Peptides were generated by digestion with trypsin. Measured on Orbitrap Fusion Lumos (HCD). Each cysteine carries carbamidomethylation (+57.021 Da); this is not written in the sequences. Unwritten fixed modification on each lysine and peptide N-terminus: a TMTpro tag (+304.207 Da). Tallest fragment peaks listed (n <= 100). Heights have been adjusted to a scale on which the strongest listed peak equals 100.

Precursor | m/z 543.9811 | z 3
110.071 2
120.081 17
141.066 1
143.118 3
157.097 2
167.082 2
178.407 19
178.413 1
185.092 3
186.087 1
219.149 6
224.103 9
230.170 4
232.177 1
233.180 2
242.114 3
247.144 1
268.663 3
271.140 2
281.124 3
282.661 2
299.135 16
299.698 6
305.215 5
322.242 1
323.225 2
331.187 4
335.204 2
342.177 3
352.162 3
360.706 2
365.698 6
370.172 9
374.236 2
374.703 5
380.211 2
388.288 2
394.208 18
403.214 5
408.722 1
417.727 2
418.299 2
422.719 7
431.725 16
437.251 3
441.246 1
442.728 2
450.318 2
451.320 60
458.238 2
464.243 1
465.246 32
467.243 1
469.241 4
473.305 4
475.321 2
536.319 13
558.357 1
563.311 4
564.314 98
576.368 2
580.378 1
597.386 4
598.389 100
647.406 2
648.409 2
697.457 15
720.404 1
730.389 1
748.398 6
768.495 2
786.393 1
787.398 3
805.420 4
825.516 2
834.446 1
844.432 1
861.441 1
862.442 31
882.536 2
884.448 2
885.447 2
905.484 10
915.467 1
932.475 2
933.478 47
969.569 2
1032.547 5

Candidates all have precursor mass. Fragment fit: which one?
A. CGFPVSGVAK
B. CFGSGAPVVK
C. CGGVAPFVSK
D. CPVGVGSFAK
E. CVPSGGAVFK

Choice E, CVPSGGAVFK. Matches among the b and y ions: 2 for A, 2 for B, 2 for C, 3 for D and 15 for E.

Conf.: 99%
Ion assignments: 451.320 y1 +K | 598.389 y2 +F | 299.698 y2^2 | 697.457 y3 +V | 768.495 y4 +A | 825.516 y5 +G | 882.536 y6 +G | 969.569 y7 +S | 465.246 b1 +C | 564.314 b2 +V | 748.398 b4 +PS | 805.420 b5 +G | 862.442 b6 +G | 933.478 b7 +A | 1032.547 b8 +V | 580.378 y2-H2O | 730.389 b4-H2O | 844.432 b6-H2O | 915.467 b7-H2O | 437.251 a1 | 536.319 a2 | 720.404 a4 | 834.446 a6 | 905.484 a7 | 157.097 int(PS-CO) | 167.082 int(PS-H2O) | 185.092 int(PS) | 186.087 int(GGA) | 219.149 int(VF-CO) | 224.103 int(PSG-H2O) | 242.114 int(PSG) | 247.144 int(VF) | 299.135 int(PSGG) | 370.172 int(PSGGA) | 469.241 int(PSGGAV) | 120.081 immonium F | 305.215 intact tag